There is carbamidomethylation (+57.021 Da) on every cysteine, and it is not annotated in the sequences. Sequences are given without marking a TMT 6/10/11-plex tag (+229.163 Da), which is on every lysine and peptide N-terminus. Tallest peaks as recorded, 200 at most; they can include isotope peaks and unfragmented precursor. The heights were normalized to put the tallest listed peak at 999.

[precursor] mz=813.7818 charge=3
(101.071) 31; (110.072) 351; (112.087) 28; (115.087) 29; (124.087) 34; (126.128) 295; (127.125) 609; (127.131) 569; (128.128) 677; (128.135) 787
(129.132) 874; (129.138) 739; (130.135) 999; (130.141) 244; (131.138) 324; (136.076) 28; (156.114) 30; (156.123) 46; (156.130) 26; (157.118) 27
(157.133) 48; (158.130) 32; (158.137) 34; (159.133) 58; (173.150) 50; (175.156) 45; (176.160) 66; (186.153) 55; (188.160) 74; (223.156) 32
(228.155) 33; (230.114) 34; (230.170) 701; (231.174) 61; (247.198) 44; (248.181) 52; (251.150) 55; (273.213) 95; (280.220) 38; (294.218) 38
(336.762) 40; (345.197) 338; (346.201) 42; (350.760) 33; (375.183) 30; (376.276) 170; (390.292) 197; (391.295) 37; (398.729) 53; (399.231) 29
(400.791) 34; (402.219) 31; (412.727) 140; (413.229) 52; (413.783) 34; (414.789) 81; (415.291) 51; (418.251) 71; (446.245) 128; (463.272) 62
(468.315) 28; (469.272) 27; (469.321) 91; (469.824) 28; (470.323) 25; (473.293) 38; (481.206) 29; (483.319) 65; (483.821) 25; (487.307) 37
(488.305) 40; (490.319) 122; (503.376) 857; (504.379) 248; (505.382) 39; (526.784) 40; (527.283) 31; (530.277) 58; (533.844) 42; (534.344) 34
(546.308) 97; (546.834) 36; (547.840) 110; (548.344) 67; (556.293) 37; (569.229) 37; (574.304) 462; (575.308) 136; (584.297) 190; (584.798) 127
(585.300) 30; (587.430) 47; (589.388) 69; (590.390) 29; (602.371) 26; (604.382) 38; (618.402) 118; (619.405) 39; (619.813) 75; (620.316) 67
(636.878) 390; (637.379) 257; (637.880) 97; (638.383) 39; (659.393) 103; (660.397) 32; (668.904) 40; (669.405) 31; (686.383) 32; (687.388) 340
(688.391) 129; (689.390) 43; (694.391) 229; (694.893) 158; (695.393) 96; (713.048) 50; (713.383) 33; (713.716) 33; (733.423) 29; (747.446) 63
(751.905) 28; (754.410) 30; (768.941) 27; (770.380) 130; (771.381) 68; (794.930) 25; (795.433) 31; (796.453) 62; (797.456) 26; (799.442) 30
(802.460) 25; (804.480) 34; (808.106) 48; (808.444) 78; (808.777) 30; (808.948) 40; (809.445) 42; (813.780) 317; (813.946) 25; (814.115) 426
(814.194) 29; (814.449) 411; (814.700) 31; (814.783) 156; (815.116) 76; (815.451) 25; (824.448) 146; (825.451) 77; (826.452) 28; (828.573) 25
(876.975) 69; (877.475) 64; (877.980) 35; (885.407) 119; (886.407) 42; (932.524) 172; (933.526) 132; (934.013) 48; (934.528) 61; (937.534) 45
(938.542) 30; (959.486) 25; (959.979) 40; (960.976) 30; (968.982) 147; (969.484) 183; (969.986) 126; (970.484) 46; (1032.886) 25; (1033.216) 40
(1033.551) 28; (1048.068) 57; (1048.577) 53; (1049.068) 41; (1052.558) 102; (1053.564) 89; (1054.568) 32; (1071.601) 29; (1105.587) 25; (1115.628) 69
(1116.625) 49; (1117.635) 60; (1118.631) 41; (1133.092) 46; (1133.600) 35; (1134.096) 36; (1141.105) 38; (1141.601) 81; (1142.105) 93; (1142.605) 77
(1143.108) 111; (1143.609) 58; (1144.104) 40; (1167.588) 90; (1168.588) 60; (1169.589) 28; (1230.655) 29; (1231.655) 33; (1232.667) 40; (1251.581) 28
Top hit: no confident match

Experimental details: Sample: Mus musculus. Experimental condition: strain: C57BL/6 background; material: tibialis anterior muscle; health: mixed: healthy and Duchenne muscular dystrophy models; time: 16 weeks of age; multiplexed genotypes: wild type, mdx, mdx52 (3 mice each); fraction: IEF fraction 57. Digested with trypsin. Fragmentation was carried out by HCD, with Q Exactive as the instrument.